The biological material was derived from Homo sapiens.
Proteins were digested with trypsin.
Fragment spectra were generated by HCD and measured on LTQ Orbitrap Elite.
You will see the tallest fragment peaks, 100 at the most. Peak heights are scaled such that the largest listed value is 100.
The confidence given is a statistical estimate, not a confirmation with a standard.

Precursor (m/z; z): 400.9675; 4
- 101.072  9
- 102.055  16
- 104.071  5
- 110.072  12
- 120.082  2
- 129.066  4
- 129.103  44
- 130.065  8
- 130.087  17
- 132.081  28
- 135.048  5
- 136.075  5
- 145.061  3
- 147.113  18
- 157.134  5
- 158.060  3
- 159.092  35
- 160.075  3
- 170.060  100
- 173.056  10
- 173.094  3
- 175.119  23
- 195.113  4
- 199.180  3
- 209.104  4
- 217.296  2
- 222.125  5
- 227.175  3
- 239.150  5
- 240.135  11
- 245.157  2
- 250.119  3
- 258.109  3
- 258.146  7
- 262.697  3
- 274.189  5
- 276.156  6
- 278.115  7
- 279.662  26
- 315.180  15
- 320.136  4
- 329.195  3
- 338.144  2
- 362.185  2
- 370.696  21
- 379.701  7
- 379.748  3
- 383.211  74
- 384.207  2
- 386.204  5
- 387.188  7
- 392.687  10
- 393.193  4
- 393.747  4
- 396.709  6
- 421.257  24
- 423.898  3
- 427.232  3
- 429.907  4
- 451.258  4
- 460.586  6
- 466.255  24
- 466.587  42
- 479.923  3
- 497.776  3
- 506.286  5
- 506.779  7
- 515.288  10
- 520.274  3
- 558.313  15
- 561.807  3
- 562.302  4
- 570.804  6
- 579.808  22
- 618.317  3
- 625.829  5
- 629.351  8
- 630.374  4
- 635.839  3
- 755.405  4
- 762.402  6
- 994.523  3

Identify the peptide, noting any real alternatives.
1. WQKEQDRLLQEK 99%

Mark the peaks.
ion	m/z
y1	147.113
y2	276.156
y5	630.374
y6^2	393.747
y7^2	451.258
y8^2	515.288
y9^2	579.808
b3^2	222.125
b8^3	362.185
y1-H2O	129.103
y1-NH3	130.087
y2-H2O	258.146
y3-H2O	386.204
y3-NH3	387.188
y8-H2O^2	506.286
y8-NH3^2	506.779
y9-H2O^2	570.804
parent-NH3^4	396.709
immonium Q	101.072
immonium E	102.055
immonium W	159.092

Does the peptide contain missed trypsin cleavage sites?
2 found, after K3 and R7.